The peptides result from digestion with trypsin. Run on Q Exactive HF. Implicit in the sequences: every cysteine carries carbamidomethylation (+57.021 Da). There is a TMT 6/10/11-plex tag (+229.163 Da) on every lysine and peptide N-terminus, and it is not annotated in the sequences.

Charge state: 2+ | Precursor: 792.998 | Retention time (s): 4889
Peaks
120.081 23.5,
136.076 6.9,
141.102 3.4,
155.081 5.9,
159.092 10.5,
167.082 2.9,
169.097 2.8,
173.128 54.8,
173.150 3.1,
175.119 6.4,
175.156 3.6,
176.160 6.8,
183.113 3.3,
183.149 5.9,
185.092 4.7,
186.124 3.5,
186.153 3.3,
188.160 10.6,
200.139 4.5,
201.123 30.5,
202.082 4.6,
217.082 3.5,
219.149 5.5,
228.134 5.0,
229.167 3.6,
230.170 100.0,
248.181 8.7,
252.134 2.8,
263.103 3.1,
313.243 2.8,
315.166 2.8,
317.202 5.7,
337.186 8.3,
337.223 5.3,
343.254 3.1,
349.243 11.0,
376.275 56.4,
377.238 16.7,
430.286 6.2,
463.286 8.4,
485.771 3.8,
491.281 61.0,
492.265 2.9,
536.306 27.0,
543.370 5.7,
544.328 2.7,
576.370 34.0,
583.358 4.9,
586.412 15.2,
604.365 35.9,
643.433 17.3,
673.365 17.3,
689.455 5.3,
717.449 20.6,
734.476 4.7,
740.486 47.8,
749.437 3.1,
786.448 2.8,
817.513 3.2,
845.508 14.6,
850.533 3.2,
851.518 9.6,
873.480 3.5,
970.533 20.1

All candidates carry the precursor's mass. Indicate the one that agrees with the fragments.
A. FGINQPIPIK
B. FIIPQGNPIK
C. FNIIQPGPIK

C
Ion matches (b and y): 4 for A, 3 for B and 9 for C.

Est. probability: 99%
Fragment ions: y1 376.275 | y3 586.412 | y4 643.433 | y5 740.486 | b1 377.238 | b2 491.281 | b3 604.365 | b4 717.449 | b5 845.508 | y6-NH3 851.518 | a1 349.243 | a2 463.286 | a3 576.370 | a4 689.455 | a5 817.513 | int PG 155.081 | int NI-CO 200.139 | int NI 228.134 | int PGP 252.134 | imm F 120.081 | intact tag 230.170